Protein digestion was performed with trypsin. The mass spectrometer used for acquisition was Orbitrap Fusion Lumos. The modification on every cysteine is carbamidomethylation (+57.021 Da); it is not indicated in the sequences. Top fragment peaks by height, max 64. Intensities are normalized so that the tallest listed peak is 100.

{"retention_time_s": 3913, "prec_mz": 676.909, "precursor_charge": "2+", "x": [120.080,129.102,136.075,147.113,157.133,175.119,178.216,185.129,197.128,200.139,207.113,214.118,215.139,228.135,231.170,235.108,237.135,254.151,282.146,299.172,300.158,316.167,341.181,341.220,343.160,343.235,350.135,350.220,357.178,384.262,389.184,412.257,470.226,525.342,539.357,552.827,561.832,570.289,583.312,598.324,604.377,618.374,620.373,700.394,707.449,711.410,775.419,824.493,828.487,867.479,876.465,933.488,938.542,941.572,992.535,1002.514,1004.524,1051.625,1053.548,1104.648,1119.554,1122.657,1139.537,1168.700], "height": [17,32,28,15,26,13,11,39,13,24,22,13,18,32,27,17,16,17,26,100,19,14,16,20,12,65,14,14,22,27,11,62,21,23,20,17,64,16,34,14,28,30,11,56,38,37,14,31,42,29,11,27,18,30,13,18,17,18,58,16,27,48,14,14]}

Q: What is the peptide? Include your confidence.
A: IANLLKPDKEIV
Estimated confidence: 0.99

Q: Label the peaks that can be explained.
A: 299.172 (b3); 561.832 (b10²⁺); 412.257 (b4); 700.394 (y6); 1122.657 (b10); 828.487 (y7); 185.129 (b2); 583.312 (internal PDKEI); 941.572 (y8); 618.374 (b11²⁺); 231.170 (y2); 384.262 (a4); 282.146 (b3-NH3); 157.133 (a2); 525.342 (b5); 470.226 (internal PDKE); 341.220 (internal NLL); 552.827 (b10-H2O²⁺); 341.181 (internal KPD); 1104.648 (b10-H2O); 1168.700 (y10); 620.373 (y11²⁺)